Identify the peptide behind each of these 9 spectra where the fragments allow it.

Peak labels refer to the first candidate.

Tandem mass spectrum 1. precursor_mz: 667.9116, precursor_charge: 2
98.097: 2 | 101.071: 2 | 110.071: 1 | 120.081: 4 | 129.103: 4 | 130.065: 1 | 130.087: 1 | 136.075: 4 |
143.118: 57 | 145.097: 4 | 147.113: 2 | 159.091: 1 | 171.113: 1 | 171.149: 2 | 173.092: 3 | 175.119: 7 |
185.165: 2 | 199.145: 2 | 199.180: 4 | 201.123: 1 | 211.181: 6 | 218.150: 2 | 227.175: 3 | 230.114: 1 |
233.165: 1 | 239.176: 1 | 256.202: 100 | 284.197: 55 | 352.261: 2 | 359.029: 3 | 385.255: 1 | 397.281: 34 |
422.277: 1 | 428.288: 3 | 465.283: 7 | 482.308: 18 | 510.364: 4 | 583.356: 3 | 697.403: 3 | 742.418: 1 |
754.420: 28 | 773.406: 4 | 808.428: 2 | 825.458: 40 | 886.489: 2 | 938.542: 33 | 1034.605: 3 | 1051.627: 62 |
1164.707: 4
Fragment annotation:
175.119: y1 +R
385.255: y3 +PL
482.308: y4 +P
583.356: y5 +T
697.403: y6 +N
754.420: y7 +G
825.458: y8 +A
938.542: y9 +I
1051.627: y10 +L
1164.707: y11 +I
171.113: b1 +(+57.02)-L
284.197: b2 +I
397.281: b3 +L
510.364: b4 +I
465.283: y4-NH3
808.428: y8-NH3
1034.605: y10-NH3
143.118: a1
256.202: a2
199.180: internal-IL-CO
227.175: internal-IL
Putative peptide: (+57.02)-LILIAGNTPPLR
Estimated probability: 0.85
Other possibilities: anything else - 0.15

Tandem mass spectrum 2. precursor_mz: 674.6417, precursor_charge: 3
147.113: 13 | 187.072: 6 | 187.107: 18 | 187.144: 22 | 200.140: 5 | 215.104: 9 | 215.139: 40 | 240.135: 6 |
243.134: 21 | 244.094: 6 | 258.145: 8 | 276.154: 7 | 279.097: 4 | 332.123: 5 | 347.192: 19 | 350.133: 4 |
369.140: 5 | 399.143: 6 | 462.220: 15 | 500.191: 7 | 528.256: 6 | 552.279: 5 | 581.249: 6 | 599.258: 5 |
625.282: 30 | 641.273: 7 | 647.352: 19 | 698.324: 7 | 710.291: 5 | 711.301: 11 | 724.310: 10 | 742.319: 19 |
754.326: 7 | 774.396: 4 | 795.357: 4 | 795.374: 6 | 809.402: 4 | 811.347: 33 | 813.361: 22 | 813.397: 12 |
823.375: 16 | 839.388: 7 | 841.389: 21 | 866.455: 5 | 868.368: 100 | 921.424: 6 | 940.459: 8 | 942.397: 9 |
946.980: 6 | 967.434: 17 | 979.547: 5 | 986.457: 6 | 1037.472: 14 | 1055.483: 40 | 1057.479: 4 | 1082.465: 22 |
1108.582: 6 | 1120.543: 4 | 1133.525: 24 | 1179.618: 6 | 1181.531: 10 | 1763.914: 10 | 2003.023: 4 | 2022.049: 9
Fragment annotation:
147.113: y1 +K
276.154: y2 +E
347.192: y3 +A
462.220: y4 +D
625.282: y5 +Y
754.326: y6 +E
811.347: y7 +G
868.368: y8 +G
967.434: y9 +V
1082.465: y10 +D
1181.531: y11 +V
243.134: b2 +LE
641.273: b5 +TC(+57.02)H
742.319: b6 +T
841.389: b7 +V
940.459: b8 +V
1055.483: b9 +D
258.145: y2-H2O
724.310: b6-H2O
823.375: b7-H2O
1037.472: b9-H2O
215.139: a2
813.397: a7
187.072: internal-GE
187.107: internal-VD-CO
215.104: internal-VD
244.094: internal-GGE
279.097: internal-YD
332.123: internal-GEY-H2O
350.133: internal-GEY
399.143: internal-TC(+57.02)H
500.191: internal-TC(+57.02)HT
Putative peptide: LETC(+57.02)HTVVDVGGEYDAEK
Estimated probability: 0.99

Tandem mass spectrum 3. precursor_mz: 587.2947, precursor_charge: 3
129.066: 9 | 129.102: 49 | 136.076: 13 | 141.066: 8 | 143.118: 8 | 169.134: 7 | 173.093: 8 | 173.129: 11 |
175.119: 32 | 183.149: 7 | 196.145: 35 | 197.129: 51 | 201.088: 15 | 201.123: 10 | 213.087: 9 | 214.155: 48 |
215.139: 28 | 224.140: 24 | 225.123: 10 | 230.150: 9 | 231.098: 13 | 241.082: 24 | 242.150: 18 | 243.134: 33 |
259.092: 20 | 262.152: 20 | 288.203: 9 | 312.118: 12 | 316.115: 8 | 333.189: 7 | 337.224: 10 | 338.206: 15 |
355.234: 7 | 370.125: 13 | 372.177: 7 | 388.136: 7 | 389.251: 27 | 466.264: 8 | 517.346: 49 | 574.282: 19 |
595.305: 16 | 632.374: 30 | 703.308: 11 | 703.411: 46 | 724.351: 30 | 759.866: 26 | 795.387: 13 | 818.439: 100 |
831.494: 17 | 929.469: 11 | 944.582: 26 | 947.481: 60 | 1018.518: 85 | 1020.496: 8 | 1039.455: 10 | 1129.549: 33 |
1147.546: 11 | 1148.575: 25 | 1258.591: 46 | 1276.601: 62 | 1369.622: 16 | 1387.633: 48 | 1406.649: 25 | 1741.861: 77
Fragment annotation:
175.119: y1 +R
288.203: y2 +L
389.251: y3 +T
517.346: y4 +K
632.374: y5 +D
703.411: y6 +A
818.439: y7 +D
947.481: y8 +E
1018.518: y9 +A
574.282: y10++ +E
1276.601: y11 +E
759.866: y13++ +LE
242.150: b2 +QL
355.234: b3 +L
929.469: y8-H2O
1129.549: y10-H2O
1258.591: y11-H2O
1387.633: y12-H2O
224.140: b2-H2O
225.123: b2-NH3
337.224: b3-H2O
338.206: b3-NH3
466.264: b4-H2O
595.305: b5-H2O
724.351: b6-H2O
795.387: b7-H2O
1039.455: b9-H2O
214.155: a2
173.093: internal-EA-CO
197.129: internal-TL-H2O
201.088: internal-EA
215.139: internal-TL
230.150: internal-KT
231.098: internal-EE-CO
241.082: internal-EE-H2O
243.134: internal-LE
259.092: internal-EE
316.115: internal-AED
370.125: internal-EEE-H2O
372.177: internal-LEE
388.136: internal-EEE
Putative peptide: QLLEEEAEDADKTLR
Estimated probability: 0.99

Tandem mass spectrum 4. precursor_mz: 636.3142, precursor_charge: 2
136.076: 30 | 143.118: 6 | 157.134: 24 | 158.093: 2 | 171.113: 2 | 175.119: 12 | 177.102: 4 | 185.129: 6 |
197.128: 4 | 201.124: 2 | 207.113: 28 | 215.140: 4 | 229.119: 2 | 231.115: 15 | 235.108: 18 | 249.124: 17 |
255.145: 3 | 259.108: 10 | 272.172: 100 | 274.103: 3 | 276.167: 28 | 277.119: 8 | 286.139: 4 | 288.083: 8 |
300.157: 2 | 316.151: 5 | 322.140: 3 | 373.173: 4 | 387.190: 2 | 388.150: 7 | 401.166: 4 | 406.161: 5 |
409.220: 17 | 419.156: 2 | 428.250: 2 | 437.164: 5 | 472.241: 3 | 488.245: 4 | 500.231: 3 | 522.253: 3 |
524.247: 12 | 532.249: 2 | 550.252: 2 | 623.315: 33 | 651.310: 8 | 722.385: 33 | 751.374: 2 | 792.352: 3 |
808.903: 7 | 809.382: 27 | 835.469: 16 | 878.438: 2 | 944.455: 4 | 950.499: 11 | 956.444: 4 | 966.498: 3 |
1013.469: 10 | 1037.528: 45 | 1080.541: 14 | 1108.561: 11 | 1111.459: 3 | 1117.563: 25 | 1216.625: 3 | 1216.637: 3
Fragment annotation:
175.119: y1 +R
409.220: y3 +SF
524.247: y4 +D
623.315: y5 +V
722.385: y6 +V
835.469: y7 +L
950.499: y8 +D
1037.528: y9 +S
1108.561: y10 +A
235.108: b2 +YA
322.140: b3 +S
437.164: b4 +D
550.252: b5 +L
158.093: y1-NH3
419.156: b4-H2O
207.113: a2
522.253: a5
201.124: internal-DL-CO
229.119: internal-DL
274.103: internal-ASD
316.151: internal-SDL
387.190: internal-ASDL
136.076: Y immonium
Putative peptide: YASDLVVDSFR
Estimated probability: 0.99

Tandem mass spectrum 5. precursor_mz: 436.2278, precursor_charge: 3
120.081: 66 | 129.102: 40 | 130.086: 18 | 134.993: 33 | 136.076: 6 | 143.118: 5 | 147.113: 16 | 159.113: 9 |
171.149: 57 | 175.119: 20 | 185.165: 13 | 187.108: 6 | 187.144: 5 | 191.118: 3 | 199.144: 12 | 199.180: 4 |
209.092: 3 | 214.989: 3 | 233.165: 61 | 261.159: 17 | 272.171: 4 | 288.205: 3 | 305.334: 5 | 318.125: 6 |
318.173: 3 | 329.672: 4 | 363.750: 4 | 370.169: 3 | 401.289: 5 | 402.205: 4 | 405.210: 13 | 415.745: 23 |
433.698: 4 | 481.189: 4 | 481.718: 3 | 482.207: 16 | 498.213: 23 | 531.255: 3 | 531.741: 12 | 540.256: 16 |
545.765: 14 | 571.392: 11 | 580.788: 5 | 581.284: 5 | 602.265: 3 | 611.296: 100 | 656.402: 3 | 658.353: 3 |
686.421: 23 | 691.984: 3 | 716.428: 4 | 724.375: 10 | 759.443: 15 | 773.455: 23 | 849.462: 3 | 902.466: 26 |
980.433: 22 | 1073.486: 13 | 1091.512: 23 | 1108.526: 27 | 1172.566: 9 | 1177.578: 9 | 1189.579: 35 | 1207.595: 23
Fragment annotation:
147.113: y1 +K
261.159: y2 +N
318.173: y3 +G
405.210: y4 +S
1108.526: y10
1207.595: y11 +V
199.144: b2 +VV
902.466: b8
129.102: y1-H2O
130.086: y1-NH3
1091.512: y10-NH3
545.765: y10-H2O++
1189.579: y11-H2O
171.149: a2
Putative peptide: VVIIQPVDSGNK and a calcium ion in place of two protons (+37.947 Da), position not fixed by the fragments
Estimated probability: 0.90

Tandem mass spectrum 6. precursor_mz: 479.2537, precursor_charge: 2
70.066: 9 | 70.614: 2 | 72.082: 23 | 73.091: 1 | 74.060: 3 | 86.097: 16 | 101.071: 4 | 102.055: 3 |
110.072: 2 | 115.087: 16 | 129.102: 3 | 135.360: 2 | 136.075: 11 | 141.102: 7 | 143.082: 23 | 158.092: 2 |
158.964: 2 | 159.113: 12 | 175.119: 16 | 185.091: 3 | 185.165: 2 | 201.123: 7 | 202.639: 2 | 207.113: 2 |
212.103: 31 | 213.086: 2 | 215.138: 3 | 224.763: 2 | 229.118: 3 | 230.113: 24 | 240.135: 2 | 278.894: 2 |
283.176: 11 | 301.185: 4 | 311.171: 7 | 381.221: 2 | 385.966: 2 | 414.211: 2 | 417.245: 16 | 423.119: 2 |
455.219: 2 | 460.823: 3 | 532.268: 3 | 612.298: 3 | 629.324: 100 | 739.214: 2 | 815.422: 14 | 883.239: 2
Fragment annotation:
175.119: y1 +R
417.245: y3 +LE
532.268: y4 +D
629.324: y5 +P
815.422: y7 +SV
143.082: b2 +AA
230.113: b3 +S
158.092: y1-NH3
612.298: y5-NH3
212.103: b3-H2O
311.171: b4-H2O
115.087: a2
185.091: internal-PD-CO
201.123: internal-DL-CO
213.086: internal-PD
229.118: internal-DL
70.066: P immonium
72.082: V immonium
86.097: L/I immonium
102.055: E immonium
Putative peptide: AASVPDLER
Estimated probability: 0.99

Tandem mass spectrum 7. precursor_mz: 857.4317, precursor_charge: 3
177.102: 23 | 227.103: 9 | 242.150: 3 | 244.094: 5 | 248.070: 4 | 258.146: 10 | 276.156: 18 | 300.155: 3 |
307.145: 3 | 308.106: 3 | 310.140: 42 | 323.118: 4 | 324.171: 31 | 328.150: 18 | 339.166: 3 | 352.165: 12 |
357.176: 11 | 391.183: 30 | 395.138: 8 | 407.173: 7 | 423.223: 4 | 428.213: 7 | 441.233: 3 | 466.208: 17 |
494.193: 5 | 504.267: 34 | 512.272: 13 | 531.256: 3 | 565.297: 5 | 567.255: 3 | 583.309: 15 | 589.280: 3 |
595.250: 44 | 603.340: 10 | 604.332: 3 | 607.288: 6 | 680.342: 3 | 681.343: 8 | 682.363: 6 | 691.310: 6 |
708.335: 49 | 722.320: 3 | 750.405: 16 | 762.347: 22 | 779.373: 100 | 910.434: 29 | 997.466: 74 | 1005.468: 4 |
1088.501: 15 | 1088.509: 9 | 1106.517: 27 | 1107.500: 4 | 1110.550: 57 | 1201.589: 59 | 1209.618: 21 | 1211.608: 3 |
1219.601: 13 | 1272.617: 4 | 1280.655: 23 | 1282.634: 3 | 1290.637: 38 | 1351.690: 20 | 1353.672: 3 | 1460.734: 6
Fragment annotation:
276.156: y2 +EK
391.183: y3 +D
504.267: y4 +L
603.340: y5 +V
750.405: y6 +F
910.434: y7 +C(+57.02)
997.466: y8 +S
1110.550: y9 +L
1209.618: y10 +V
1280.655: y11 +A
1351.690: y12 +A
352.165: b2 +(+57.02)-FF
466.208: b3 +N
595.250: b4 +E
708.335: b5 +L
779.373: b6 +A
1005.468: b8 +PE
1106.517: b9 +T
1219.601: b10 +I
1290.637: b11 +A
1460.734: b13 +AV
258.146: y2-H2O
691.310: b5-NH3
762.347: b6-NH3
1088.501: b9-H2O
1201.589: b10-H2O
1272.617: b11-H2O
177.102: a1
324.171: a2
567.255: a4
680.342: a5
227.103: internal-PE
242.150: internal-AAV
244.094: internal-NE
248.070: internal-SC(+57.02)
308.106: internal-C(+57.02)F
310.140: internal-PET-H2O
328.150: internal-PET
339.166: internal-NEL-H2O
357.176: internal-NEL
395.138: internal-SC(+57.02)F
407.173: internal-C(+57.02)FV
428.213: internal-NELA
441.233: internal-PETI
512.272: internal-PETIA
583.309: internal-PETIAA
Putative peptide: (+57.02)-FFNELAPETIAAVLSC(+57.02)FVLDEK
Estimated probability: 0.70
Other possibilities: anything else - 0.30

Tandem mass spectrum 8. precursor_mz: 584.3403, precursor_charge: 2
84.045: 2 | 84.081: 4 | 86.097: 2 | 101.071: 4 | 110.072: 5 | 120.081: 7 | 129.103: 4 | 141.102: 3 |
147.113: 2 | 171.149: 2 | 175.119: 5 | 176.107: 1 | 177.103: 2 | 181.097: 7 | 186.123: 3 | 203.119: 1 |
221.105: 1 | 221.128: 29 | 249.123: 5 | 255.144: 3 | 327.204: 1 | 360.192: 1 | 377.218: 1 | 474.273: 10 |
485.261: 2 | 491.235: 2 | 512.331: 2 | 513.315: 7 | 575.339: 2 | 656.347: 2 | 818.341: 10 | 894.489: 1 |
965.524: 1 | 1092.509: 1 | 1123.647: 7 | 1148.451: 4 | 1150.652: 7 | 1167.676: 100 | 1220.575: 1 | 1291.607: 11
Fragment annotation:
175.119: y1 +R
656.347: y5
186.123: b1 +(+57.02)-K
512.331: b4 +AVR
255.144: y2-NH3
894.489: y7-NH3
965.524: y8-NH3
575.339: precursor-H2O++
1167.676: precursor
84.081: K-NH3 immonium
Putative peptide: (+57.02)-KAVRPWTPR
Estimated probability: 0.25
Other possibilities: K(+57.02)AVRPWTPR - 0.10; anything else - 0.65

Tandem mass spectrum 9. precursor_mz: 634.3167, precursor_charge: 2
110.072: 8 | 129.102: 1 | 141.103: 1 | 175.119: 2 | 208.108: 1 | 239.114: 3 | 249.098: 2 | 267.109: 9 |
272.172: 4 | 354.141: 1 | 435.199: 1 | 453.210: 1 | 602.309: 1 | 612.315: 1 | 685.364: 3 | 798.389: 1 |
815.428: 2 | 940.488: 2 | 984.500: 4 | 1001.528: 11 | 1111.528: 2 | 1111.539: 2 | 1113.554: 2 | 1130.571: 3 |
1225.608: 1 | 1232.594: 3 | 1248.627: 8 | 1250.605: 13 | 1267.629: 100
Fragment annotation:
175.119: y1 +R
272.172: y2 +P
815.428: y6
1001.528: y8 +SV
1130.571: y9 +E
267.109: b2 +HE
354.141: b3 +S
453.210: b4 +V
984.500: y8-NH3
1113.554: y9-NH3
249.098: b2-H2O
435.199: b4-H2O
239.114: a2
1267.629: precursor
110.072: H immonium
Putative peptide: HESVWNSRPR
Estimated probability: 0.99

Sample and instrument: The sample was taken from Verticillium dahliae JR2. The peptides result from digestion with trypsin. Run on Q Exactive HF. The peak lists were processed by MaxQuant, which moves fragments of known charge to their 1+ m/z.